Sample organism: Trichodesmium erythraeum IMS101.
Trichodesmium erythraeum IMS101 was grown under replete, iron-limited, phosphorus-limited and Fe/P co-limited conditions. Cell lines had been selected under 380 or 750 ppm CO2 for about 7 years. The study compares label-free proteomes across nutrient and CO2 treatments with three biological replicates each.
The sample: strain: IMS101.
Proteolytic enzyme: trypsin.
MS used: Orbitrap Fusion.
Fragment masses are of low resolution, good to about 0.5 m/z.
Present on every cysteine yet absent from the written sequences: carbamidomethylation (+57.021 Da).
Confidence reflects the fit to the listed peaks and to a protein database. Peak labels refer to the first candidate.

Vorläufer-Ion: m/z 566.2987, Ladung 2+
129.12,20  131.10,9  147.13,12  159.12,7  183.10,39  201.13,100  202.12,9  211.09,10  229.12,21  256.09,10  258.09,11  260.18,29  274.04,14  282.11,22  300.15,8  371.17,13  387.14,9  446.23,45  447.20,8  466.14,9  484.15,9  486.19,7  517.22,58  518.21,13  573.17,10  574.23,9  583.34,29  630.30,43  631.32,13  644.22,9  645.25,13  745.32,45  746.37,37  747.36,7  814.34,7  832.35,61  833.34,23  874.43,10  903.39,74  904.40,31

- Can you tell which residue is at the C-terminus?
  That is lysine (K).

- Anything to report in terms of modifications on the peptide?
  No, none to report.

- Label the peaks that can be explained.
  y1-H2O+ 129.12; y1+ 147.13; a2+ 201.13; b2-H2O+ 211.09; b2+ 229.12; y2+ 260.18; b3-H2O+ 282.11; b3+ 300.15; y3-H2O+ 371.17; b4+ 387.14; y4+ 446.23; y4+ iso1 447.20; b5-H2O+ 484.15; y5+ 517.22; y5+ iso1 518.21; y6+ 630.30; y6+ iso1 631.32; y7+ 745.32; y8-H2O+ 814.34; y8+ 832.35; y8+ iso1 833.34; y9+ 903.39; y9+ iso1 904.40

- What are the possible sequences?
  EVASDLAGELK (confidence 99%)

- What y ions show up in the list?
  y1, y2, y4, y5, y6, y7, y8 and y9.

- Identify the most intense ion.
  The signal at m/z 201.13 is annotated a2+: the first 2 residues (EV), charge 1+, minus CO.

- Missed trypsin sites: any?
  None were missed.